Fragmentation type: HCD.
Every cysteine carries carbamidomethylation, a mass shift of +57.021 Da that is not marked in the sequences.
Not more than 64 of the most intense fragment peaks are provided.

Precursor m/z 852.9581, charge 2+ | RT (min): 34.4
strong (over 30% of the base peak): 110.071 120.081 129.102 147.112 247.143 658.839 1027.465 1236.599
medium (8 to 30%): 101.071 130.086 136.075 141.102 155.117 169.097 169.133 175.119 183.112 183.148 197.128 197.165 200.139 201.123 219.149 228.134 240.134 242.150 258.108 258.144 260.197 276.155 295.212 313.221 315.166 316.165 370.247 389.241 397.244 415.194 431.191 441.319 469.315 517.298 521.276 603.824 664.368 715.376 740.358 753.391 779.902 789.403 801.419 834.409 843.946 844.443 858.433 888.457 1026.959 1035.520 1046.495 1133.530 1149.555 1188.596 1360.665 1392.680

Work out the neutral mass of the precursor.
That works out to 1703.902 Da: (m/z − 1.00728) × 2.

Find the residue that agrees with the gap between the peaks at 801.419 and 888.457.
The spacing comes out at 87.038. That corresponds to serine (S), residue mass 87.032.

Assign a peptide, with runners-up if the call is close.
KALGVSNFSHFQIEK, probability 99%

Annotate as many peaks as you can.
101.071 imm(Q) | 110.071 imm(H) | 120.081 imm(F) | 129.102 y1-H2O | 130.086 y1-NH3 | 147.112 y1 | 183.112 b2-NH3 | 200.139 b2 | 242.150 QI internal | 258.144 y2-H2O | 276.155 y2 | 295.212 b3-H2O | 313.221 b3 | 370.247 b4 | 389.241 y3 | 441.319 a5 | 469.315 b5 | 517.298 y4 | 521.276 b10 2+ | 658.839 b12 2+ | 664.368 y5 | 715.376 b13 2+ | 753.391 y13 2+ | 779.902 b14 2+ | 801.419 y6 | 843.946 prec-H2O 2+ | 844.443 prec-NH3 2+ | 888.457 y7 | 1035.520 y8 | 1149.555 y9 | 1188.596 b11 | 1236.599 y10 | 1392.680 y12